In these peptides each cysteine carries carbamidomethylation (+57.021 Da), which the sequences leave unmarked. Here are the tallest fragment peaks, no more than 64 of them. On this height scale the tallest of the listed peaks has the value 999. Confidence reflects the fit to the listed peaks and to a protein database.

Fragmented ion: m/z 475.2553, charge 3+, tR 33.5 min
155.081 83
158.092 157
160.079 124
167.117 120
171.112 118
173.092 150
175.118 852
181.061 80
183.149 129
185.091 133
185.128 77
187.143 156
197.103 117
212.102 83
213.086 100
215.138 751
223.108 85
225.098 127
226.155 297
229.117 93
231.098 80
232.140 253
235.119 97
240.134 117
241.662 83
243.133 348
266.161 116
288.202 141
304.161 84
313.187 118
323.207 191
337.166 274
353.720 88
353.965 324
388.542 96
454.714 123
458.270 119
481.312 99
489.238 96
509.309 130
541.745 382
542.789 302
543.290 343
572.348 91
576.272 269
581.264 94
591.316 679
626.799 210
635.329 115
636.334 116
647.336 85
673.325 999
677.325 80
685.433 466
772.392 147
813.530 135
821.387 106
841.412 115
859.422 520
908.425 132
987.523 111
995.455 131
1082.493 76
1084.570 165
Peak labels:
* 175.118 = y1
* 232.140 = y2
* 489.238 = y4
* 576.272 = y5
* 673.325 = y6
* 337.166 = y6(2+)
* 772.392 = y7
* 859.422 = y8
* 987.523 = y9
* 1084.570 = y10
* 542.789 = y10(2+)
* 591.316 = y11(2+)
* 243.133 = b2
* 158.092 = y1-17
* 841.412 = y8-18
* 215.138 = a2
* 185.091 = int PS
* 226.155 = int PK
* 313.187 = int PKS
* 323.207 = int PPK
* 509.309 = int PPKSV
* 543.290 = y10(2+) isotope
Top hit: IEPPKSVPSQEGR
Match confidence: 0.99
Mods: none; Elemental formula: C61H102N18O21; Precursor error: -1.8 ppm; Source protein: Anion exchange protein (Q8I8G6)

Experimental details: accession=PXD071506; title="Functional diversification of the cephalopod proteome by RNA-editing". Organisms in this study: Homo sapiens and Doryteuthis pealeii. Proteolysis: trypsin. Mass spectrometer Orbitrap Exploris 480, fragmentation HCD.